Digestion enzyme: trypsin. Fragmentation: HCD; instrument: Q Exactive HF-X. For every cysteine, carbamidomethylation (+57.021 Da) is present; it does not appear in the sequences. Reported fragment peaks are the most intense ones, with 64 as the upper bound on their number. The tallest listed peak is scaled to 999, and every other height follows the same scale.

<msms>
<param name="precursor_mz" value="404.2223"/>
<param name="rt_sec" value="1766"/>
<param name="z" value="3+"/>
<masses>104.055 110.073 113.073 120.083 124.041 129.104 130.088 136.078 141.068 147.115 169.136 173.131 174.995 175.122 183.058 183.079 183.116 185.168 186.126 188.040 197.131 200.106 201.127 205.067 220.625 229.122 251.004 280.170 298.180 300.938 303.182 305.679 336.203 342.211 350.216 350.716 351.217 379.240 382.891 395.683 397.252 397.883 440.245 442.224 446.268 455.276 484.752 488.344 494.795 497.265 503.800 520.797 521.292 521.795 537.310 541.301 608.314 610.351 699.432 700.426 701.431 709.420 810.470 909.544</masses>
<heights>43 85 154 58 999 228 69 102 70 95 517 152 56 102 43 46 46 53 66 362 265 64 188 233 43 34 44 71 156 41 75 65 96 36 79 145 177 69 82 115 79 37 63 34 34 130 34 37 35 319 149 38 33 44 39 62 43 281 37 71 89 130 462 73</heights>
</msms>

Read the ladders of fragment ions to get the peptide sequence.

With a charge of 3+, the precursor at m/z 404.2223 amounts to 1209.645 Da as a neutral molecule.

y ladder from the C-terminus, baseline water + proton = 19.018:
y1 175.122: +156.104 = R
y2 303.182: +128.060 = Q
y3 440.245: +137.063 = H
y4 497.265: +57.020 = G
y5 610.351: +113.086 = L/I
y6 709.420: +99.069 = V
y7 810.470: +101.050 = T
y8 909.544: +99.074 = V
From the final y ion to the whole peptide (MH+): 301.11 = perhaps D + W (order unknown)

Result: <gap 301.11>VTVLGHQR, incomplete where a mass is shown. L stands for leucine or isoleucine, which have the same mass.

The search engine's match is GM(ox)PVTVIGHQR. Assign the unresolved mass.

The gap of 301.11 is GM(ox)P, calculated 301.110.
The peptide's calculated mass is 1209.629 Da.

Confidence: 99%
Peak identities: y1 = 175.122, y2 = 303.182, y3 = 440.245, y3^2+ = 220.625, y4 = 497.265, y5 = 610.351, y5^2+ = 305.679, y6 = 709.420, y7 = 810.470, y8 = 909.544, y8^2+ = 455.276, y9^2+ = 503.800, y9^3+ = 336.203, b2 = 205.067, y8-18^2+ = 446.268, y9-18^2+ = 494.795, b2-64 = 141.068, b6-64 = 537.310, precursor-64^3+ = 382.891, internal-PVT-18 = 280.170, internal-PVT = 298.180, internal-PVTV = 397.252, immonium M = 104.055, immonium H = 110.073